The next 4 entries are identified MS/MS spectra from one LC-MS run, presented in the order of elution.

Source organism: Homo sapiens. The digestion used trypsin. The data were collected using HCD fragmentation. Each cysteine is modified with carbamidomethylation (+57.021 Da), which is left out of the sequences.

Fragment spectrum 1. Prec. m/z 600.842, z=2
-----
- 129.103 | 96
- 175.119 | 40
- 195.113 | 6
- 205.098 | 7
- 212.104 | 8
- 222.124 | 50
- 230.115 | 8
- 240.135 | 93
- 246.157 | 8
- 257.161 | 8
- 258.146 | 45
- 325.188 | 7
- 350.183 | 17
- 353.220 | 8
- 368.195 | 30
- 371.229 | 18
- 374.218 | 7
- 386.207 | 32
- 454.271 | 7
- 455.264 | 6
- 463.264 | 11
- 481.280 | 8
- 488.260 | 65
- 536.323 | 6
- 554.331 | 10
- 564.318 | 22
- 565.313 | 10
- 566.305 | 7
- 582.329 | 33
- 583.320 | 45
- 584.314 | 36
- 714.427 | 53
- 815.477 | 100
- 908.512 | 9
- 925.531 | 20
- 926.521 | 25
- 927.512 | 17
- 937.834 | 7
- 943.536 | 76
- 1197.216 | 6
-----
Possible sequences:
1) EKQTLLNQAR - 99%
Precursor neutral mass: 1199.669 Da
Order not fixed by the main ion series: none
Peak assignments:
175.119  y1
246.157  y2
374.218  y3
488.260  y4
714.427  y6
815.477  y7
943.536  y8
536.323  y9²⁺
258.146  b2
386.207  b3
584.314  y5-NH3
925.531  y8-H2O
463.264  y8-H2O²⁺
240.135  b2-H2O
368.195  b3-H2O
582.329  b5-H2O
212.104  QT-H2O internal
230.115  QT internal
257.161  KQ internal

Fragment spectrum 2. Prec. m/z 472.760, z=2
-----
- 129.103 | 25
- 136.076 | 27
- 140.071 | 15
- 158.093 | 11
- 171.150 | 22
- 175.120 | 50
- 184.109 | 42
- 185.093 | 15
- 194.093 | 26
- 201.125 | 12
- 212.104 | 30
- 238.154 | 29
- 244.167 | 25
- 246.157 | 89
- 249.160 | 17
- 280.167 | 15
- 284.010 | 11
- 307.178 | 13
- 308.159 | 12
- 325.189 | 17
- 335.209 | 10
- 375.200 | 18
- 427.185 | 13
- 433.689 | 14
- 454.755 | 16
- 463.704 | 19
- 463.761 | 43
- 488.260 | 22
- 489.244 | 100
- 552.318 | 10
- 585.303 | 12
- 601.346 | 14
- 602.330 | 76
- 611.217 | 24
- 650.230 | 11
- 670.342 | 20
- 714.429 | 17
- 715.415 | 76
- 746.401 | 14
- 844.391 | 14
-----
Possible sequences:
1) QTLLNQ(+0.98)AR - 90%
Precursor neutral mass: 943.505 Da
Order not fixed by the main ion series: Q1-T2
Peak assignments:
175.120  y1
246.157  y2
375.200  y3
489.244  y4
602.330  y5
715.415  y6
158.093  y1-NH3
585.303  y5-NH3
212.104  b2-H2O
325.189  b3-H2O
552.318  b5-H2O
463.761  precursor-H2O²⁺

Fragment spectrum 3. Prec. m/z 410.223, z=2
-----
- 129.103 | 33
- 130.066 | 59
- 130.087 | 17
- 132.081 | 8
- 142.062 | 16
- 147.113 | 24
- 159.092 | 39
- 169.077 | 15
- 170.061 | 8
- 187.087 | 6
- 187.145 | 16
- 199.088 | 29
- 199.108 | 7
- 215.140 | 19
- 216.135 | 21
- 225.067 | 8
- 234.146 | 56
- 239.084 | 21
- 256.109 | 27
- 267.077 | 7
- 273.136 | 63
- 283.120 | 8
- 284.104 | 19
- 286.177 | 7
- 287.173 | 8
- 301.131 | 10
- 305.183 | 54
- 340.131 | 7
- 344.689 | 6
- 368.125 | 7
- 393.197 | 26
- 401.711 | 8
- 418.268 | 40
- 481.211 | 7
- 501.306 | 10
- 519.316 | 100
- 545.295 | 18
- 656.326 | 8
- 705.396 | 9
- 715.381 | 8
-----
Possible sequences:
1) NWTLASK - 99%
Precursor neutral mass: 818.431 Da
Order not fixed by the main ion series: none
Peak assignments:
147.113  y1
234.146  y2
305.183  y3
418.268  y4
519.316  y5
705.396  y6
301.131  b2
129.103  y1-H2O
130.087  y1-NH3
216.135  y2-H2O
287.173  y3-H2O
501.306  y5-H2O
344.689  y6-NH3²⁺
283.120  b2-H2O
284.104  b2-NH3
273.136  a2
401.711  precursor-NH3²⁺
187.145  TL-CO internal
215.140  TL internal
286.177  TLA internal
159.092  immonium W

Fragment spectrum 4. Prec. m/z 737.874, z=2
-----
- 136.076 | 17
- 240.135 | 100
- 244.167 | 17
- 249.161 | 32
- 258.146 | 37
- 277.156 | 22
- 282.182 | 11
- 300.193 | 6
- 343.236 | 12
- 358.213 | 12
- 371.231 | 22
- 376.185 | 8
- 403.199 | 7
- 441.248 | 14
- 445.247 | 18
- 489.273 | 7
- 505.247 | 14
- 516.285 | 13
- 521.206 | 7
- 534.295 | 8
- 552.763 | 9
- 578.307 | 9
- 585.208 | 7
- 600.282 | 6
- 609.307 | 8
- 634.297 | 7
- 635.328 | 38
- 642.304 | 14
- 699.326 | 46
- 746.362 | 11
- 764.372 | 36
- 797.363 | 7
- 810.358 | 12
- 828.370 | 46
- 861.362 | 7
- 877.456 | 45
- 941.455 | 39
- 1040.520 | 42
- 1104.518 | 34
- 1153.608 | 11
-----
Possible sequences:
1) ASVLYIEGHM(+15.99)NPK - 99%
Precursor neutral mass: 1473.733 Da
Order not fixed by the main ion series: A1-V3, P12-K13
Peak assignments:
244.167  y2
358.213  y3
505.247  y4
642.304  y5
699.326  y6
828.370  y7
941.455  y8
1104.518  y9
552.763  y9²⁺
609.307  y10²⁺
258.146  b3
371.231  b4
534.295  b5
441.248  y4-CH4SO
578.307  y5-CH4SO
635.328  y6-CH4SO
764.372  y7-CH4SO
810.358  y7-H2O
877.456  y8-CH4SO
1040.520  y9-CH4SO
1153.608  y10-CH4SO
240.135  b3-H2O
516.285  b5-H2O
343.236  a4
249.161  LY-CO internal
277.156  LY internal
282.182  SVL-H2O internal
300.193  SVL internal
136.076  immonium Y